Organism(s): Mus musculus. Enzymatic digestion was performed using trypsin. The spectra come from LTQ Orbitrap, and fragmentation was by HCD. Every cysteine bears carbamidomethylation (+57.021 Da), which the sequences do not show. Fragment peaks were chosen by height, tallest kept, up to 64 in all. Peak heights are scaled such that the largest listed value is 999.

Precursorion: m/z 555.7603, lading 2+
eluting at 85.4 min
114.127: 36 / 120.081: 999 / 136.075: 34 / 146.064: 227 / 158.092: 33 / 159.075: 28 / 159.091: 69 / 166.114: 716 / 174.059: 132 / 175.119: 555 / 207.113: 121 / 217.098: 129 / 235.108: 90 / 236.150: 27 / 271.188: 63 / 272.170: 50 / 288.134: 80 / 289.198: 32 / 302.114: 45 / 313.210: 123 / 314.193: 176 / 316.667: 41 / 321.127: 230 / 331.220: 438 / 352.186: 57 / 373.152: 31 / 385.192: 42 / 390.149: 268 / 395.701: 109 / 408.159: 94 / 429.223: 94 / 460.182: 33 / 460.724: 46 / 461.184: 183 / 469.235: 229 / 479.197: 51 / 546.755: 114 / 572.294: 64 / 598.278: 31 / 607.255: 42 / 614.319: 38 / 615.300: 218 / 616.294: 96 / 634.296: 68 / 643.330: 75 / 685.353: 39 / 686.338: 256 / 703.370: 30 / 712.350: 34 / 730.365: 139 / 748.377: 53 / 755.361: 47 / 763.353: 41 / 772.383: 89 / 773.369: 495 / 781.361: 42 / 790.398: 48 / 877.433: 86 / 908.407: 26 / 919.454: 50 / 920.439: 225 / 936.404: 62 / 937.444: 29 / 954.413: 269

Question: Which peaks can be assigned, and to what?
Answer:
y1	175.119
y2	331.220
y4^2	316.667
y5	703.370
y5^2	352.186
y6	790.398
y6^2	395.701
y7^2	469.235
b1	174.059
b2	321.127
b3	408.159
b4	479.197
b7	936.404
y1-17	158.092
y2-18	313.210
y2-17	314.193
y3-17	429.223
y4-18	614.319
y4-17	615.300
y5-18	685.353
y5-17	686.338
y6-18	772.383
y6-17	773.369
y7-18	919.454
y7-17	920.439
y7-17^2	460.724
b3-18	390.149
b4-18	461.184
a1	146.064
a7	908.407
parent-18^2	546.755
internal SA	159.075
internal FS-28	207.113
internal FS-18	217.098
internal FS	235.108
internal WD	302.114
internal AWD	373.152
internal SAWD	460.182
F immonium	120.081
W immonium	159.091

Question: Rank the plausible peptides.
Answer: [Acetyl]-MFSAWDRR, 0.99

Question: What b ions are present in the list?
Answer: b1, b2, b3, b4 and b7.

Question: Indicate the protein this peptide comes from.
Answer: CKLF-like MARVEL transmembrane domain-containing protein 5 (Cmtm5, Q9D6G9), residues 1 to 8.

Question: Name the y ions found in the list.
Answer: y1, y2, y4, y5, y6 and y7.

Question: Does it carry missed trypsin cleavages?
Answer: 1 found, after R7.